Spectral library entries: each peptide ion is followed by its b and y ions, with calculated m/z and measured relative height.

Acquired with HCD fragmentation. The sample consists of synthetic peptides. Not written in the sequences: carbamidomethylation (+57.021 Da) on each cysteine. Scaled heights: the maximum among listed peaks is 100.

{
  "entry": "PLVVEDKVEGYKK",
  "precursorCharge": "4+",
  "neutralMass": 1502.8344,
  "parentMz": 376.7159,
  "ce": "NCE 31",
  "ms2": [[147.113,50,"y1"],[211.144,100,"b2"],[219.639,3,"y3 2+"],[248.150,16,"y4 2+"],[275.208,23,"y2"],[284.504,3,"y7 3+"],[310.213,74,"b3"],[312.671,1,"y5 2+"],[322.847,19,"y8 3+"],[362.205,10,"y6 2+"],[409.281,18,"b4"],[426.253,19,"y7 2+"],[438.271,8,"y3"],[440.761,1,"b8 2+"],[453.250,2,"b12 3+"],[483.766,28,"y8 2+"],[495.293,31,"y4"],[538.324,3,"b5"],[548.288,29,"y9 2+"],[597.822,53,"y10 2+"],[624.335,32,"y5"],[647.356,11,"y11 2+"],[653.350,4,"b6"],[723.404,25,"y6"],[781.445,1,"b7"],[851.499,5,"y7"],[966.525,10,"y8"],[1095.568,5,"y9"]]
}

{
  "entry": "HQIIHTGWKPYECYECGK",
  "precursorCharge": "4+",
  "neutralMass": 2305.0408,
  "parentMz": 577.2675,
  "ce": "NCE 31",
  "ms2": [[147.113,15,"y1"],[204.134,21,"y2"],[266.125,43,"b2"],[315.180,79,"b5 2+"],[328.639,3,"y5 2+"],[364.165,44,"y3"],[365.703,26,"b6 2+"],[379.209,51,"b3"],[394.214,14,"b7 2+"],[400.221,9,"b10 3+"],[408.654,14,"y6 2+"],[454.575,10,"b11 3+"],[487.254,10,"b8 2+"],[492.293,100,"b4"],[493.208,30,"y4"],[497.589,4,"b12 3+"],[550.933,5,"b13 3+"],[603.234,36,"y9 2+"],[605.287,4,"b14 3+"],[605.592,19,"y14 3+"],[629.352,15,"b5"],[648.302,5,"b15 3+"],[656.271,45,"y5"],[667.281,23,"y10 2+"],[680.982,5,"y16 3+"],[723.668,4,"y17 3+"],[745.881,9,"b12 2+"],[760.321,4,"y11 2+"],[788.832,30,"y12 2+"],[816.302,59,"y6"],[825.896,9,"b13 2+"],[839.355,62,"y13 2+"],[907.885,19,"y14 2+"],[945.344,36,"y7"],[964.427,3,"y15 2+"],[971.949,3,"b15 2+"],[973.500,9,"b8"],[1108.407,12,"y8"],[1205.460,69,"y9"]]
}

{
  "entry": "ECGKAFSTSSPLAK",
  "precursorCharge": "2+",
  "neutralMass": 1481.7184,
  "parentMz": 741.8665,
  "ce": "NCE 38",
  "ms2": [[147.113,34,"y1"],[218.150,70,"y2"],[290.081,19,"b2"],[331.234,14,"y3"],[347.102,4,"b3"],[428.287,100,"y4"],[475.197,4,"b4"],[515.319,18,"y5"],[528.227,40,"b10 2+"],[546.234,20,"b5"],[568.819,4,"y11 2+"],[602.351,11,"y6"],[677.345,3,"y13 2+"],[693.302,7,"b6"],[703.398,14,"y7"],[780.334,2,"b7"],[790.430,33,"y8"],[881.382,2,"b8"],[937.499,28,"y9"],[1008.536,34,"y10"],[1055.446,5,"b10"],[1136.631,2,"y11"],[1193.652,10,"y12"]]
}

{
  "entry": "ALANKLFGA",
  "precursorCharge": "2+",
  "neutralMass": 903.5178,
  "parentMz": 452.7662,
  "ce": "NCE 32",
  "ms2": [[147.076,28,"y2"],[185.128,81,"b2"],[256.166,8,"b3"],[294.145,8,"y3"],[370.208,3,"b4"],[407.229,4,"y4"],[417.248,5,"y8 2+"],[498.303,5,"b5"],[535.324,22,"y5"],[611.388,15,"b6"],[649.367,38,"y6"],[720.404,100,"y7"],[758.456,6,"b7"],[833.488,4,"y8"]]
}

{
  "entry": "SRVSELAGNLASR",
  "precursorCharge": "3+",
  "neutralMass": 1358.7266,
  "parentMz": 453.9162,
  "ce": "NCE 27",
  "ms2": [[175.119,8,"y1"],[223.640,4,"y4 2+"],[244.140,2,"b2"],[262.151,25,"y2"],[280.145,3,"b5 2+"],[280.661,3,"y5 2+"],[333.188,90,"y3"],[336.687,9,"b6 2+"],[343.209,2,"b3"],[344.690,2,"y7 2+"],[372.206,8,"b7 2+"],[400.717,3,"b8 2+"],[401.233,1,"y8 2+"],[430.241,5,"b4"],[446.272,37,"y4"],[457.738,3,"b9 2+"],[514.280,9,"b10 2+"],[559.283,96,"b5"],[560.315,40,"y5"],[617.337,100,"y6"],[672.367,98,"b6"],[688.374,40,"y7"],[743.405,27,"b7"],[800.426,21,"b8"],[914.469,30,"b9"]]
}

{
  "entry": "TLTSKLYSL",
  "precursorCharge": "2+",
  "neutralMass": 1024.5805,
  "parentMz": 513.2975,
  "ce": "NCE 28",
  "ms2": [[132.102,11,"y1"],[215.139,41,"b2"],[219.134,16,"y2"],[316.187,4,"b3"],[382.197,1,"y3"],[406.232,1,"y7 2+"],[447.750,1,"b8 2+"],[462.774,1,"y8 2+"],[495.281,4,"y4"],[623.376,7,"y5"],[644.398,3,"b6"],[710.408,16,"y6"],[807.461,5,"b7"],[811.456,100,"y7"],[894.493,5,"b8"],[924.540,2,"y8"]]
}

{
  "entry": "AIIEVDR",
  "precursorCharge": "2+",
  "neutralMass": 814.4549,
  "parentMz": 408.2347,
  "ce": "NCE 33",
  "ms2": [[175.119,31,"y1"],[185.128,18,"b2"],[290.146,5,"y2"],[389.214,30,"y3"],[518.257,60,"y4"],[631.341,100,"y5"],[744.425,3,"y6"]]
}

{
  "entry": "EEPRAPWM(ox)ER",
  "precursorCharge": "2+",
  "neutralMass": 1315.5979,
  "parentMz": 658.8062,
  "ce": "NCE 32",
  "ms2": [[175.119,29,"y1"],[259.092,4,"b2"],[304.162,4,"y2"],[512.246,6,"b4"],[529.764,100,"y8 2+"],[583.283,5,"b5"],[594.285,11,"y9 2+"],[734.329,8,"y5"],[805.366,9,"y6"],[866.416,6,"b7"],[1142.494,5,"b9"]]
}

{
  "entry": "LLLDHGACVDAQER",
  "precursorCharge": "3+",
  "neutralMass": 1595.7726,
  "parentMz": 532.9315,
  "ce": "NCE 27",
  "ms2": [[175.119,4,"y1"],[227.175,16,"b2"],[304.162,3,"y2"],[432.220,7,"y3"],[440.721,3,"b8 2+"],[503.257,16,"y4"],[547.769,3,"b10 2+"],[571.754,25,"y10 2+"],[618.284,33,"y5"],[629.267,13,"y11 2+"],[685.810,100,"y12 2+"],[717.353,11,"y6"],[720.404,4,"b7"],[742.352,45,"y13 2+"],[877.383,6,"y7"],[880.435,11,"b8"],[948.420,3,"y8"],[979.503,3,"b9"],[1005.442,11,"y9"],[1094.530,1,"b10"]]
}

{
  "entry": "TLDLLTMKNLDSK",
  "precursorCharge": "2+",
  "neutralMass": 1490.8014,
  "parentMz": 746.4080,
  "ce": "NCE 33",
  "ms2": [[147.113,10,"y1"],[215.139,33,"b2"],[234.145,48,"y2"],[330.166,100,"b3"],[349.172,9,"y3"],[443.250,28,"b4"],[462.256,7,"y4"],[468.745,4,"y8 2+"],[525.287,6,"y9 2+"],[556.334,4,"b5"],[576.299,20,"y5"],[581.829,10,"y10 2+"],[639.342,18,"y11 2+"],[657.382,2,"b6"],[695.884,5,"y12 2+"],[704.394,20,"y6"],[788.422,1,"b7"],[835.434,22,"y7"],[936.482,64,"y8"],[1030.560,3,"b9"],[1049.566,33,"y9"],[1143.644,2,"b10"],[1162.650,10,"y10"],[1258.671,9,"b11"],[1277.677,24,"y11"]]
}

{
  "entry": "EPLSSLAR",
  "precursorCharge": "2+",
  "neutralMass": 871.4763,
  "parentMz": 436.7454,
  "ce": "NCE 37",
  "ms2": [[175.119,34,"y1"],[246.156,14,"y2"],[359.240,16,"y3"],[446.272,46,"y4"],[533.304,100,"y5"],[646.388,45,"y6"],[743.441,2,"y7"]]
}

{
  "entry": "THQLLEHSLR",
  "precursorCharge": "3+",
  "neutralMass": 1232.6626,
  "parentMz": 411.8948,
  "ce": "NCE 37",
  "ms2": [[175.119,55,"y1"],[239.114,72,"b2"],[256.651,37,"y4 2+"],[288.203,18,"y2"],[321.172,4,"y5 2+"],[367.172,48,"b3"],[375.235,100,"y3"],[377.714,6,"y6 2+"],[434.256,4,"y7 2+"],[480.257,20,"b4"],[512.294,70,"y4"],[593.341,4,"b5"],[641.337,38,"y5"],[722.383,1,"b6"],[754.421,29,"y6"],[867.505,8,"y7"],[995.563,1,"y8"]]
}

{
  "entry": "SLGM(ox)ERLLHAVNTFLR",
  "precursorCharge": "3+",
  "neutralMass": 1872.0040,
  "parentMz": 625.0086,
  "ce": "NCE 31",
  "ms2": [[175.119,23,"y1"],[201.123,29,"b2"],[258.145,10,"b3"],[288.203,1,"y2"],[402.208,2,"b7 2+"],[435.271,11,"y3"],[458.750,4,"b8 2+"],[479.267,35,"y8 2+"],[527.279,66,"b9 2+"],[536.319,16,"y4"],[562.798,43,"b10 2+"],[612.332,10,"b11 2+"],[650.362,80,"y5"],[669.353,7,"b12 2+"],[670.401,7,"y11 2+"],[690.324,2,"b6"],[719.877,2,"b13 2+"],[734.923,10,"y12 2+"],[749.430,82,"y6"],[803.408,17,"b7"],[808.440,7,"y13 2+"],[820.468,100,"y7"],[836.951,83,"y14 2+"],[916.492,63,"b8"],[957.526,21,"y8"],[1053.551,2,"b9"]]
}

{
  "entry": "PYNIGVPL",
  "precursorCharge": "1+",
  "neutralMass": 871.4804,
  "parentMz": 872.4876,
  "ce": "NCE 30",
  "ms2": [[229.155,17,"y2"],[261.123,19,"b2"],[328.223,2,"y3"],[375.166,100,"b3"],[488.250,25,"b4"],[545.272,45,"b5"],[644.340,29,"b6"],[741.393,2,"b7"]]
}